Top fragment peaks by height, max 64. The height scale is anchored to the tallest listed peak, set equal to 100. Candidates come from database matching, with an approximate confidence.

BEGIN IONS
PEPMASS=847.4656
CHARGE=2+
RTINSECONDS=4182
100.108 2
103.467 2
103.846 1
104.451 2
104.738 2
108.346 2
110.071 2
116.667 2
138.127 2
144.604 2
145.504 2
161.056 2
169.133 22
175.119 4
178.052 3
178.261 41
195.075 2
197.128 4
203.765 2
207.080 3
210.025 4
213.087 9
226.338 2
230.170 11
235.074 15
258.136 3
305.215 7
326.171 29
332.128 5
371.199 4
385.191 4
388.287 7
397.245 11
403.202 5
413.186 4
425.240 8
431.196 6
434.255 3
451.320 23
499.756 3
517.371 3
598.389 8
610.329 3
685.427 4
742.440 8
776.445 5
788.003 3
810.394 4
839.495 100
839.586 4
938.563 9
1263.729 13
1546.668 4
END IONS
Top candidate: M[+15.9949]SPVPDLVPGSFK[+304.2071] (98%)
Molecular formula: C71[13C]7H125N15[15N]2O22S
Calculated mass: 1692.9081 Da
Error: +5.0 ppm
Matched intensity: 65%
Backbone bonds with an ion: 9 of 12
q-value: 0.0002
Precursor neutral mass: 1692.917 Da
Annotation: internal-PV-CO 169.133 | internal-PV 197.128 | a2 207.080 | internal-PD 213.087 | b2 235.074 | intact tag 305.215 | internal-PDL 326.171 | b3 332.128 | a4 403.202 | b4-H2O 413.186 | internal-VPDL 425.240 | b4 431.196 | y1 451.320 | y2 598.389 | y3 685.427 | y4 742.440 | y5 839.495 | y6 938.563 | y9 1263.729

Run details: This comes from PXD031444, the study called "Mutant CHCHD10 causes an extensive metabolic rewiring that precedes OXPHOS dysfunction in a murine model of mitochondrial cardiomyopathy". The sample originates from Mus musculus. Recorded for this sample: material: heart. Digestion protease: trypsin. Tandem mass spectra were obtained on Orbitrap Fusion Lumos by means of HCD fragmentation.